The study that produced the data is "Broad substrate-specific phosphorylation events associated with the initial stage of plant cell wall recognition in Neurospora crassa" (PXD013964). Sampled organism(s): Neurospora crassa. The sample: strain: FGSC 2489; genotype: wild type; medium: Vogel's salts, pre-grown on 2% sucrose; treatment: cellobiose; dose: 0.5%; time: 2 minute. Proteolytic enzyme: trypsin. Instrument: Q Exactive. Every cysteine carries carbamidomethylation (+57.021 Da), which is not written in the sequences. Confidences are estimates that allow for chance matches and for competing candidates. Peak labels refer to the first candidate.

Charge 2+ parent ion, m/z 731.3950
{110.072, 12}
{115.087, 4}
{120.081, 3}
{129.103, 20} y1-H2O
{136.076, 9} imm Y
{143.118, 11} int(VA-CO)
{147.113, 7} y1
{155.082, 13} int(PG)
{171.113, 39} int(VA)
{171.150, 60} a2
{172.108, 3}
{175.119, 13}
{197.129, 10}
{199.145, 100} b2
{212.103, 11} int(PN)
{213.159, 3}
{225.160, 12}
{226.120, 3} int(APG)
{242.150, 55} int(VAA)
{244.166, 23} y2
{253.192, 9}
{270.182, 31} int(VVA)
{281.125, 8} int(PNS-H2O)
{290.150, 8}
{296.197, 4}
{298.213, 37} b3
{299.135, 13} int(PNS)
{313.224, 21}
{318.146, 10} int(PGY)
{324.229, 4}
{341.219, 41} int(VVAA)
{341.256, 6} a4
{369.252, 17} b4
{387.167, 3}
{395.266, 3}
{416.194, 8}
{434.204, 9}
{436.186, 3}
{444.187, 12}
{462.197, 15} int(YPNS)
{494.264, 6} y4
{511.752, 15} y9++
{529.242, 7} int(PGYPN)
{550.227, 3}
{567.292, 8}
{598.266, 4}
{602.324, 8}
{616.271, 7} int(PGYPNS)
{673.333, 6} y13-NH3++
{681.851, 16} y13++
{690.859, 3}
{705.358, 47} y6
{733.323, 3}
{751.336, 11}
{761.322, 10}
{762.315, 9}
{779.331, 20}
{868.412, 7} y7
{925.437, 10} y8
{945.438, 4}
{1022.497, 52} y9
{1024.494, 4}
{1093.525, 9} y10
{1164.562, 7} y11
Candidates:
1) VVVAAPGYPNSYPK (0.99)
Molecular formula: C69H104N16O19 | Monoisotopic mass: 1460.7664 Da | Explained intensity: 76% | Protein: Phosphoribosylformylglycinamidine cyclo-ligase (NCU00177, Q7RXB0) | Species: Neurospora crassa | Neutral mass: 1460.775 Da | Cleavage: one end was not made by the enzyme